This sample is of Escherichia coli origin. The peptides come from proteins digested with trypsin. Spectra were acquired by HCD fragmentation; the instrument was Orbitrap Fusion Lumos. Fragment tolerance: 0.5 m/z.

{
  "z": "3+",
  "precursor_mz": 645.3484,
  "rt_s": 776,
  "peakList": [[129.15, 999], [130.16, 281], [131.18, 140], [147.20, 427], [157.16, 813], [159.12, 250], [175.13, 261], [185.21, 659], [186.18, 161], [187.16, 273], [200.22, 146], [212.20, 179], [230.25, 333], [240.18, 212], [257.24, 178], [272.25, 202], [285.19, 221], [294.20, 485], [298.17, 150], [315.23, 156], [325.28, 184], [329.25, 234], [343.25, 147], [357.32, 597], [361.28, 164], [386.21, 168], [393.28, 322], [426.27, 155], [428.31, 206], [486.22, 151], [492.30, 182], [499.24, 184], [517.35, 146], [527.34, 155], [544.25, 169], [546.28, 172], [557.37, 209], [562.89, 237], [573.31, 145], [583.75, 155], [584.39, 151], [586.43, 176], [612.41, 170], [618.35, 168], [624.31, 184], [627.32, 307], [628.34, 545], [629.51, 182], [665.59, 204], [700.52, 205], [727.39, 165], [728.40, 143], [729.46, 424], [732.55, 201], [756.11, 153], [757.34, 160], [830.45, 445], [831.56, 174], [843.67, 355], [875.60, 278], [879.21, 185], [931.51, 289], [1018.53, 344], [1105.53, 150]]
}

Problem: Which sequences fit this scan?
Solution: LASAQKETGEKDALVVM[Oxidation]K (confident)

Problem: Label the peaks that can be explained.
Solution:
  129.15 y1-H2O
  147.20 y1
  157.16 a2
  185.21 b2
  272.25 b3
  294.20 y2
  325.28 b4-H2O
  343.25 b4
  393.28 y3
  492.30 y4
  665.59 b13++
  732.55 y13++
  875.60 y16++
  1105.53 y10

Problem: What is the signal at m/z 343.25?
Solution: The peak at m/z 343.25 is the ion b4, which here means the first 4 residues (LASA), charge 1+.

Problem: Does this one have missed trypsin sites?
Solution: 2 left uncut: after K6 and K11.

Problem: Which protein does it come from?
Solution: Acetyl-coenzyme A carboxylase carboxyl transferase subunit beta (accD, P0A9Q6), residues 95 to 112.